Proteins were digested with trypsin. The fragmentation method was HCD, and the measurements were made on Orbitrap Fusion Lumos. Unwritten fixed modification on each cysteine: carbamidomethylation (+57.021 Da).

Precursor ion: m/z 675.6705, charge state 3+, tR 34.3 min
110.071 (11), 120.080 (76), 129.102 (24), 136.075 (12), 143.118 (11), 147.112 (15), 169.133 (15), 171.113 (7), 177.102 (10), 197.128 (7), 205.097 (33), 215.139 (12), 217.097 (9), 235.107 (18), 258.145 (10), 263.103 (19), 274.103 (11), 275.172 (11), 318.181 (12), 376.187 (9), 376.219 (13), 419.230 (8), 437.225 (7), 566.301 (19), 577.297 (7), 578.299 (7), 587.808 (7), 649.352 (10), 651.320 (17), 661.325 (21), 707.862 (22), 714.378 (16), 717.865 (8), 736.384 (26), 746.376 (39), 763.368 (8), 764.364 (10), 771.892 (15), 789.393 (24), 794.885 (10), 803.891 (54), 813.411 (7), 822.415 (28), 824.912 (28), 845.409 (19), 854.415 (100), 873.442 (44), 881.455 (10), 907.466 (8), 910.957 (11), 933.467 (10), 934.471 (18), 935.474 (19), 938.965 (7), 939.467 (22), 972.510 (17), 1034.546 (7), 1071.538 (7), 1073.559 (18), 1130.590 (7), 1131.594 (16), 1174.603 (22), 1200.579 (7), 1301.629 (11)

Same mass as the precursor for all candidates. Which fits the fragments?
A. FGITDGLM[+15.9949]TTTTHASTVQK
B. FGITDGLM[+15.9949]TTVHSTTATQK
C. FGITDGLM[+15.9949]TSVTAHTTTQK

Answer: B
Tally of matched b and y ions: 16 for A, 21 for B and 16 for C.

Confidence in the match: very strong
Labelled peaks:
mz,ion
147.112,y1
275.172,y2
376.219,y3
649.352,y6
736.384,y7
873.442,y8
437.225,y8++
972.510,y9
1073.559,y10
1174.603,y11
587.808,y11++
661.325,y12++
717.865,y13++
746.376,y14++
803.891,y15++
854.415,y16++
910.957,y17++
939.467,y18++
205.097,b2
318.181,b3
419.230,b4
129.102,y1-H2O
258.145,y2-NH3
714.378,y14-CH4SO++
771.892,y15-CH4SO++
794.885,y15-H2O++
822.415,y16-CH4SO++
845.409,y16-H2O++
907.466,y18-CH4SO++
177.102,a2
143.118,int GI-CO
171.113,int GI
197.128,int IT-H2O
215.139,int IT
274.103,int TDG
110.071,imm. H
120.080,imm. F